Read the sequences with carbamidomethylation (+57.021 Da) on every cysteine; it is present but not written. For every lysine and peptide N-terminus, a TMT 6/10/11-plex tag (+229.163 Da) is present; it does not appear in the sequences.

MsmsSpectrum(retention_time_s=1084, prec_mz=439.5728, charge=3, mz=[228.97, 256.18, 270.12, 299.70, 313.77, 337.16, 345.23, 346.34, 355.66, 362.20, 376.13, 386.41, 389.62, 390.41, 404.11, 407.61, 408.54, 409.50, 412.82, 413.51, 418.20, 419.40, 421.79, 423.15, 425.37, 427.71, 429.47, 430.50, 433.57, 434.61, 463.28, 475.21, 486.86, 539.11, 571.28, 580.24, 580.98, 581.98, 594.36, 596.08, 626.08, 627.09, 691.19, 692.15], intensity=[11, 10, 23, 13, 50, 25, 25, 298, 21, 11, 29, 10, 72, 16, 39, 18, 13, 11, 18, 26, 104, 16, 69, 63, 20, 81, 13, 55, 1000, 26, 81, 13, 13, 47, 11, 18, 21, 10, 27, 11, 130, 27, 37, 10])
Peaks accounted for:
| m/z | ion |
|---|---|
| 376.13 | y1 +K |
| 463.28 | y2 +S |
| 594.36 | y3 +M |
| 691.19 | y4 +P |
| 346.34 | y4²⁺ |
| 389.62 | y5²⁺ +S |
| 345.23 | b1 +D |
| 539.11 | b3 +GH |
| 270.12 | b3²⁺ |
| 626.08 | b4 +S |
| 313.77 | b4²⁺ |
| 427.71 | b6²⁺ +PM |
| 433.57 | parent-H2O³⁺ |
| 627.09 | b4 13C |
| 692.15 | y4 13C |
What it could be:
* DGHSPMSK (almost certain)
Elemental formula: C50[13C]8H95N13[15N]2O17S
Calculated monoisotopic mass: 1315.6960 Da
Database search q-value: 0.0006
Protein match: Microtubule-associated protein 1A (Map1a, Q9QYR6)
Protein positions: 2634-2641
Taxon: Mus musculus

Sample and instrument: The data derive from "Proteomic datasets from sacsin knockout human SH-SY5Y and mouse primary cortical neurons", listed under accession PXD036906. Taxon: Mus musculus. Cleaved with trypsin. Fragmented by CID. MS2 resolution: low (0.5 m/z tolerance).